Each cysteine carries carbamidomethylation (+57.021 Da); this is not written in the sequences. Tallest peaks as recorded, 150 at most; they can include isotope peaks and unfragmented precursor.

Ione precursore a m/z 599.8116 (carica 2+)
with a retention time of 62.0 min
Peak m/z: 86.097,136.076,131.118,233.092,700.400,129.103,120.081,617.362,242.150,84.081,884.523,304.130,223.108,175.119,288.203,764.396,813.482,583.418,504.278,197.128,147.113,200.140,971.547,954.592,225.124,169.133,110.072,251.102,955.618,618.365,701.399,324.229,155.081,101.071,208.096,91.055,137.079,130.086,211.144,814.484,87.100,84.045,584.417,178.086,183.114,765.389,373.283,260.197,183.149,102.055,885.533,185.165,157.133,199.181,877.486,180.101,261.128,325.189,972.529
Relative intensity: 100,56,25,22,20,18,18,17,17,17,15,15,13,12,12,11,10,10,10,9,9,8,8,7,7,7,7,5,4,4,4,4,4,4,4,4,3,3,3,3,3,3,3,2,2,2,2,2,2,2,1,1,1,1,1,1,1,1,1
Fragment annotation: 84.045 = immonium E-H2O, 86.097 = immonium L/I, 87.100 = immonium L/I isotope, 102.055 = immonium E, 136.076 = immonium Y, 137.079 = immonium Y isotope, 175.119 = y1, 223.108 = a2, 233.092 = b2-H2O, 251.102 = b2, 261.128 = internal LM[Oxidation], 288.203 = y2, 304.130 = b3-H2O, 504.278 = y4, 617.362 = y5, 618.365 = y5 isotope, 700.400 = y6-CH4SO, 701.399 = y6-CH4SO isotope, 764.396 = y6, 813.482 = y7-CH4SO, 814.484 = y7-CH4SO isotope, 877.486 = y7, 884.523 = y8-CH4SO, 885.533 = y8-CH4SO isotope, 971.547 = y9-CH4SO
Proposed peptides:
1) YSALM[Oxidation]LSELR | 99%
Elemental formula: C52H87N13O17S
Calculated monoisotopic mass: 1197.6064 Da
Precursor mass error: +1.9 ppm
Backbone bonds with an ion: 7 of 9
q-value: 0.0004
Order not shown by the fragments: Y1-S2, S7-E8

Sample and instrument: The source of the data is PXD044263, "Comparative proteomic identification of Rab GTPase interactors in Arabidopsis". The biological material was derived from Arabidopsis thaliana. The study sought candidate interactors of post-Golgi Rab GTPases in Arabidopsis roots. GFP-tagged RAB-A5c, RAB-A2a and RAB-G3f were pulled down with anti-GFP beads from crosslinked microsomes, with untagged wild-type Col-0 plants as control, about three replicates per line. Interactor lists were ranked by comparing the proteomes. The proteins were cleaved with trypsin. The spectra were recorded on Q Exactive.